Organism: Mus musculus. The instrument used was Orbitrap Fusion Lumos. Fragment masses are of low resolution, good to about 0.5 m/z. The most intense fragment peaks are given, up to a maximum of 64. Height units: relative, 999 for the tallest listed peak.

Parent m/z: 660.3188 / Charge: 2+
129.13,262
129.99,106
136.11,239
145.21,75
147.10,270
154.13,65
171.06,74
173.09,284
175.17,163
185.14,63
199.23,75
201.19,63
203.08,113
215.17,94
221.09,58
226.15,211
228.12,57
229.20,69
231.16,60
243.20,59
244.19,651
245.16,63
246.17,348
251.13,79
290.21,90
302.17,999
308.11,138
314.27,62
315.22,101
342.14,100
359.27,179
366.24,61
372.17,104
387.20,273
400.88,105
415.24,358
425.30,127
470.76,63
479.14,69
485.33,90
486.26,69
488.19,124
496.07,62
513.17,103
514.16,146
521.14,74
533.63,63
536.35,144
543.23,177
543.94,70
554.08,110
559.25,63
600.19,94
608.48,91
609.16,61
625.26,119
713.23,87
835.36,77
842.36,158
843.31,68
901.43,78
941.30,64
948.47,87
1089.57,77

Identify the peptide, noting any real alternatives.
SM(+15.99)HLDIEYAPK
Confidence: 99%

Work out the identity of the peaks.
147.10,y1
244.19,y2
315.22,y3
835.36,y7
948.47,y8
543.23,y9^2+
372.17,b3
485.33,b4
600.19,b5
713.23,b6
842.36,b7
129.13,y1-18
226.15,y2-18
136.11,Imm-Y
843.31,b7 isotope